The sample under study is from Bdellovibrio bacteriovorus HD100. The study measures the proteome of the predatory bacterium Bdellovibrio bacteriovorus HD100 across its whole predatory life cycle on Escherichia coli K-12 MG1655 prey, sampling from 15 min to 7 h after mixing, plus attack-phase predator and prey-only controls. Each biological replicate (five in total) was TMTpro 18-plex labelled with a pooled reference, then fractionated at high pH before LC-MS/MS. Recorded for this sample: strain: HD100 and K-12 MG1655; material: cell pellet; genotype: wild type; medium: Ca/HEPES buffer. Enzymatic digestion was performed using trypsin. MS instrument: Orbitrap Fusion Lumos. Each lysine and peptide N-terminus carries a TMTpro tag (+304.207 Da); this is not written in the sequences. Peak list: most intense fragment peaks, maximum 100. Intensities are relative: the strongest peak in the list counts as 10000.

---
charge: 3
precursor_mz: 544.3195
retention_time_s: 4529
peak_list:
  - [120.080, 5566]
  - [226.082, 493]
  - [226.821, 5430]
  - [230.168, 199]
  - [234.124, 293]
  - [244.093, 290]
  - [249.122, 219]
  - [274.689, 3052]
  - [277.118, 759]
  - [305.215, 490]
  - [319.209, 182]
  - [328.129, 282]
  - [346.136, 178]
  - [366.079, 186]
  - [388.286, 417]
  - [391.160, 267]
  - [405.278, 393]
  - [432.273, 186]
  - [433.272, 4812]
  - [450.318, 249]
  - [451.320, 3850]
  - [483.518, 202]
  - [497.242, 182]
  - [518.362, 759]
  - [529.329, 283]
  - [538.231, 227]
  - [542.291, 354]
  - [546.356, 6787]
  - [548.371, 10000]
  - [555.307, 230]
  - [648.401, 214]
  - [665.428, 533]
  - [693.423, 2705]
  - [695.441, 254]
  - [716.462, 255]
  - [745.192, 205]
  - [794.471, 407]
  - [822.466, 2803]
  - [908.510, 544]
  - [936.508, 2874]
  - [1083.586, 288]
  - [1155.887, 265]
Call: QIFENFPK 99%
Modified residues: only the fixed ones; Elemental formula: C65[13C]14H121N13[15N]4O19; Monoisotopic mass: 1629.9376 Da; Precursor mass error: -0.6 ppm; Intensity explained: 84%; Protein's organism: Bdellovibrio bacteriovorus; Neutral mass: 1629.937 Da
Assigned peaks: y(2) (548.371), b(2) (546.356), imm(F) (120.080), b(1) (433.272), y(1) (451.320), y(2)(2+) (274.689), b(5) (936.508), b(4) (822.466), b(3) (693.423), a(2) (518.362), FE internal (277.118), a(5) (908.510), a(3) (665.428), EN-H2O internal (226.082), whole tag (305.215), a(4) (794.471), a(1) (405.278), EN internal (244.093), b(6) (1083.586), b(2)-NH3 (529.329), FEN internal (391.160), y(3) (695.441), FENF internal (538.231), FE-CO internal (249.122)